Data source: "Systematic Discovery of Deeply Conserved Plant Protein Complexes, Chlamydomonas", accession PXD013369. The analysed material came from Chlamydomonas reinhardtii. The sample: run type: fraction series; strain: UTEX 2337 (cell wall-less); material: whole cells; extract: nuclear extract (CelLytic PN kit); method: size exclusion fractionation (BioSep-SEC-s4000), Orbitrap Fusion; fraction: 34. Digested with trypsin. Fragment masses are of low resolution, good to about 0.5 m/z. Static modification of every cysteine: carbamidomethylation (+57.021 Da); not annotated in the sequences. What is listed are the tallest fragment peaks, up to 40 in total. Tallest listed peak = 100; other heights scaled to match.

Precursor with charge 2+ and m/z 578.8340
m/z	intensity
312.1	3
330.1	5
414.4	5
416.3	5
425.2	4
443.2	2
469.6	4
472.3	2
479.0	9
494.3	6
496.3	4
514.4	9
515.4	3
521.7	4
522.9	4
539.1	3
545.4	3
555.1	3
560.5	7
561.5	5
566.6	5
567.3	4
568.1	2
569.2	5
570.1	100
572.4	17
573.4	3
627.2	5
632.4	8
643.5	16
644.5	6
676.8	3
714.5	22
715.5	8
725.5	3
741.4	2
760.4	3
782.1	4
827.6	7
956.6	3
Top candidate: EAEIAAGVLKR
Chance of being right: 0.99
Molecular formula: C50H89N15O16 | Theoretical neutral mass: 1155.6612 Da | Precursor error: -6.7 ppm | Intensity explained: 74% | Cleavages seen: 7 of 10 | Organism: Chlamydomonas reinhardtii | Precursor neutral mass: 1155.653 Da | Order taken from the database: E1-A2, L9-R11
Peaks accounted for:
416.3 → y3 +LKR
515.4 → y4 +V
572.4 → y5 +G
643.5 → y6 +A
714.5 → y7 +A
827.6 → y8 +I
414.4 → y8++
956.6 → y9 +E
479.0 → y9++
330.1 → b3 +EAE
443.2 → b4 +I
741.4 → b8
312.1 → b3-H2O
425.2 → b4-H2O
496.3 → b5-H2O
567.3 → b6-H2O
514.4 → y10++ or b5
570.1 → precursor-H2O++
573.4 → y5 M+1
644.5 → y6 M+1
715.5 → y7 M+1